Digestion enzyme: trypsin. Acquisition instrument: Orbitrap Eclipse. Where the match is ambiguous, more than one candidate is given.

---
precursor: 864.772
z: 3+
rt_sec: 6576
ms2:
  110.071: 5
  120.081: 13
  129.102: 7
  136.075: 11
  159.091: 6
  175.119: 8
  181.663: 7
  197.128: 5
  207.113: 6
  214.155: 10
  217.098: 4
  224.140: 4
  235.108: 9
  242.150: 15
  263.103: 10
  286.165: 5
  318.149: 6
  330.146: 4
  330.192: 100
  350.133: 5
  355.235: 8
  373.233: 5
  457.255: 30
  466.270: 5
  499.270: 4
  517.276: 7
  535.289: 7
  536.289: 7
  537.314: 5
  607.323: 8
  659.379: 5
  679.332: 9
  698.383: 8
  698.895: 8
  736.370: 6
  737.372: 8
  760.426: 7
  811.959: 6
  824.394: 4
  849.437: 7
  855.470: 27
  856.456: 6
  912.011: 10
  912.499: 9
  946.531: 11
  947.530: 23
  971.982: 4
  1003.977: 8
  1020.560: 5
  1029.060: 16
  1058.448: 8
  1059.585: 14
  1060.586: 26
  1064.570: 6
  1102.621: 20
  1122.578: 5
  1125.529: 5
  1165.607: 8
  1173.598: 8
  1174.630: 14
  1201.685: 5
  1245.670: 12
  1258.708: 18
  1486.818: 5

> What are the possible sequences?
1) FDSDAYAISGGLHGVGVSVVNALSTR (99%)

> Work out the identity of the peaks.
110.071 [imm(H)], 120.081 [imm(F)], 136.075 [imm(Y)], 175.119 [y1], 235.108 [a2], 263.103 [b2], 350.133 [b3], 698.383 [y14^2], 760.426 [y7], 811.959 [y17^2], 855.470 [y18^2], 912.011 [y19^2], 946.531 [y9], 947.530 [y20^2], 1020.560 [y21-NH3^2], 1029.060 [y21^2], 1064.570 [y22^2], 1102.621 [y11], 1165.607 [y24^2], 1201.685 [y12], 1258.708 [y13]